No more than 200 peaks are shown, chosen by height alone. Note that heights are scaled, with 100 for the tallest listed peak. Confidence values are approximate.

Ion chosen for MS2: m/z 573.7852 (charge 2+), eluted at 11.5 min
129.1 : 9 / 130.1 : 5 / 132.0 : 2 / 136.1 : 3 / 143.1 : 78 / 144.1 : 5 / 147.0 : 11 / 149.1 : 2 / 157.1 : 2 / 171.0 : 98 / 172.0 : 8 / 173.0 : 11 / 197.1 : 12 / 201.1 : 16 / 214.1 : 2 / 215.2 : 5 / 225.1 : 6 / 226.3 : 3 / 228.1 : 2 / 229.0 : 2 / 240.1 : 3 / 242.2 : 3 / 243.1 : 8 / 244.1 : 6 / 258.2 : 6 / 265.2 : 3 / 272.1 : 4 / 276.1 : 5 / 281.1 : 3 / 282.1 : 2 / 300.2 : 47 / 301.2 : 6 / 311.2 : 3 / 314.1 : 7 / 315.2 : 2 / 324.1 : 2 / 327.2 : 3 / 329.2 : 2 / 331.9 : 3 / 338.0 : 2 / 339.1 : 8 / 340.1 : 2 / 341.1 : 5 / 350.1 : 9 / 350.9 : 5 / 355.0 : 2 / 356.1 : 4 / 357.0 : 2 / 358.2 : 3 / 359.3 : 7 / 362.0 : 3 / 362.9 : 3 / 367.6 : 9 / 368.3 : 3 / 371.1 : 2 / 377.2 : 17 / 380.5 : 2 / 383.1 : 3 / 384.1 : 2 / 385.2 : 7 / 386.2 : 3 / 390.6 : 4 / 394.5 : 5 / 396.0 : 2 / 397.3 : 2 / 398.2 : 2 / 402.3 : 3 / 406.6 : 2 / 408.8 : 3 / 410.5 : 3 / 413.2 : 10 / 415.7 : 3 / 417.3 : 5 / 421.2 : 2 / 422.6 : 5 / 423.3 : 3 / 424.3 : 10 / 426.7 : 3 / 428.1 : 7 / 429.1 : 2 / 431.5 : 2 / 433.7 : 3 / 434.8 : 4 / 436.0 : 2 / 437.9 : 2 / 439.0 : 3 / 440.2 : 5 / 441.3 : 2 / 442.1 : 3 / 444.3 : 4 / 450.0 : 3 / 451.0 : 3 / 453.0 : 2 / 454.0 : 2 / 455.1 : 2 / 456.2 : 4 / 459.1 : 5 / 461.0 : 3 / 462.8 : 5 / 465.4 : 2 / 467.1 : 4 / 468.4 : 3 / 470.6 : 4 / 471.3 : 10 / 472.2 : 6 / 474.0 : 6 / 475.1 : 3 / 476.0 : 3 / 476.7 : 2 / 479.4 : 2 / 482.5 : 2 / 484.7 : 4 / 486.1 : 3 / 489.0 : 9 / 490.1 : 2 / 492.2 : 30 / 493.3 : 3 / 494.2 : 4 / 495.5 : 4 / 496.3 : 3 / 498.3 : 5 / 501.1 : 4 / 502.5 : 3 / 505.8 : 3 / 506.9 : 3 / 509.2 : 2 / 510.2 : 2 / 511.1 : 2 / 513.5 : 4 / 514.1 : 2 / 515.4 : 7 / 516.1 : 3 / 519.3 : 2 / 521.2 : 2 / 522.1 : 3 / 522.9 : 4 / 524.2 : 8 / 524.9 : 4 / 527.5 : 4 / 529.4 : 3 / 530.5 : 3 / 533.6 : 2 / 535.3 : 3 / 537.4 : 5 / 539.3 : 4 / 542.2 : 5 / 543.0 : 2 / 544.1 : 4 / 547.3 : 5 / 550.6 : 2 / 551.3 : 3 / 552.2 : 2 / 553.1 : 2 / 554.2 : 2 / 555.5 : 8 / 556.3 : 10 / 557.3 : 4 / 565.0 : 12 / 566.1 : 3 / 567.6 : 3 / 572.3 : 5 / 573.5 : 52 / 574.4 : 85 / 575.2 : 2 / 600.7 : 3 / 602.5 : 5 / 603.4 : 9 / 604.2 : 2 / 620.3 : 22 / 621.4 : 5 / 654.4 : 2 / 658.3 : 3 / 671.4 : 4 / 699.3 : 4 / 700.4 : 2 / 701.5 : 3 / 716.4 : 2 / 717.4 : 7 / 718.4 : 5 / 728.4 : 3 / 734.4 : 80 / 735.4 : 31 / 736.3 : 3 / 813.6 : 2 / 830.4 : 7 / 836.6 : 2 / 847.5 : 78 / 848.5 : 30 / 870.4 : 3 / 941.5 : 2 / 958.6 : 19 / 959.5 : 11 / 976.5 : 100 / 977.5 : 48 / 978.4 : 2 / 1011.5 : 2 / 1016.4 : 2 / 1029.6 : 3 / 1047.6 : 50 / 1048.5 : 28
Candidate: VAELNQDTQ(+0.98)K
Assignment confidence: 0.99
Modified residues: deamidation on Q9; Molecular formula: C47H79N13O20; Monoisotopic mass: 1145.5564 Da; Intensity explained: 53%; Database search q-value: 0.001; From protein: Platelet-activating factor acetylhydrolase plasma/intracellular isoform II (Ccel_2227, B8I4R5); Position in protein: 255-264; Taxon: Ruminiclostridium cellulolyticum
Explained peaks:
y1	147.0
y2	276.1
y3	377.2
y4	492.2
y5	620.3
y6	734.4
y6^2	367.6
y7	847.5
y7^2	424.3
y8	976.5
y8^2	489.0
y9	1047.6
b2	171.0
b3	300.2
b4	413.2
y1-H2O	129.1
y5-NH3	603.4
y8-H2O	958.6
a2	143.1
precursor-H2O^2	565.0
y4+i	493.3
y5-NH3+i	604.2
y5+i	621.4
y6+i	735.4
y7+i	848.5
y8-H2O+i	959.5
y8+i	977.5
y9+i	1048.5

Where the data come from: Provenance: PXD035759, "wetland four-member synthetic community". The sample: organism: Ruminiclostridium cellulolyticum + Desulfovibrio vulgaris + Methanospirillum hungatei + Methanosaeta concilii; strain: H10 + Hildenborough + JF-1 + GP6; material: cells (quad-culture cell pellet); medium: modified VM medium with 10 g/L cellulose. Proteins were digested with trypsin. Mass spectrometer: LTQ Orbitrap Elite. Fragmentation method: HCD. MS2 resolution: low (0.5 m/z tolerance).